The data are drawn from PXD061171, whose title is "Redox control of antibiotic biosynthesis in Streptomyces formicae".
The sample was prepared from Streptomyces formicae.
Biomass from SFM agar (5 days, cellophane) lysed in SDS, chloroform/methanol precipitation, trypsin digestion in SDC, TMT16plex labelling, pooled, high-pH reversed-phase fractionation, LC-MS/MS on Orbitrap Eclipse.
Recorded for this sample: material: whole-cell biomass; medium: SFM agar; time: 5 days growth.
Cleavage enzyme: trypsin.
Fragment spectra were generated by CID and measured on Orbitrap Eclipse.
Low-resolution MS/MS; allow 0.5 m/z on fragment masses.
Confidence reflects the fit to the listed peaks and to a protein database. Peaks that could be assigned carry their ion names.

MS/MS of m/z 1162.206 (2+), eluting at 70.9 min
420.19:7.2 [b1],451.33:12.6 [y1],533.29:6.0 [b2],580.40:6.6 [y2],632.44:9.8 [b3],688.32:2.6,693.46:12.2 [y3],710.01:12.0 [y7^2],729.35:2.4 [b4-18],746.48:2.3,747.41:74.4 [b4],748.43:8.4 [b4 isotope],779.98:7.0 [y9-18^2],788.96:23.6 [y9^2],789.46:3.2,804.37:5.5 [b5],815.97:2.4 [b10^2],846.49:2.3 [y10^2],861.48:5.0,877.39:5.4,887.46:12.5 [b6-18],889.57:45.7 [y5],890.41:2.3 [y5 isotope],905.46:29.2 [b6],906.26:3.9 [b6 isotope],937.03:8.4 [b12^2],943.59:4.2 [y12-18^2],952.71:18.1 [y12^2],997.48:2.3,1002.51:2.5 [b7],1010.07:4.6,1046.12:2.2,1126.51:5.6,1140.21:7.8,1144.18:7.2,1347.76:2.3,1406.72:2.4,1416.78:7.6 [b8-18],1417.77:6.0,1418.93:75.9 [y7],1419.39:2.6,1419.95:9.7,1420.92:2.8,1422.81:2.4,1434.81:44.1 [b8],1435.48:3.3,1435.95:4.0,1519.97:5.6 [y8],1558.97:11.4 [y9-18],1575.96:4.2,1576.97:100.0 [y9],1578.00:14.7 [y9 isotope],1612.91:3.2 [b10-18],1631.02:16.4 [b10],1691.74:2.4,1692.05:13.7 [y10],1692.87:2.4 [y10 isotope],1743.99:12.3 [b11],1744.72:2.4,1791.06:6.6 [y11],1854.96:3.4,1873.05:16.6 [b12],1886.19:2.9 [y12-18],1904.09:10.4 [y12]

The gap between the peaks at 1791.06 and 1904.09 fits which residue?
The step is 113.03; leucine or isoleucine (L/I) has residue mass 113.08 and matches it.

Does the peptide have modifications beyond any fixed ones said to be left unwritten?
Yes, the peptide has a TMTpro tag on the N-terminus, a TMTpro tag on K8 and a TMTpro tag on K13.

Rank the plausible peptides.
{"[TMTpro]-DLVDGTPK[TMTpro]PVLEK[TMTpro]": "high, 99%"}

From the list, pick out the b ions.
b1, b2, b3, b4, b5, b6, b7, b8, b10, b11 and b12.

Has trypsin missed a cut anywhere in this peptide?
There are none.

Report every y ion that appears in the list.
y1, y2, y3, y5, y7, y8, y9, y10, y11 and y12.

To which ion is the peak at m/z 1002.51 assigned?
The ion observed at m/z 1002.51 is b7. It represents the first 7 residues (DLVDGTP), charge 1+.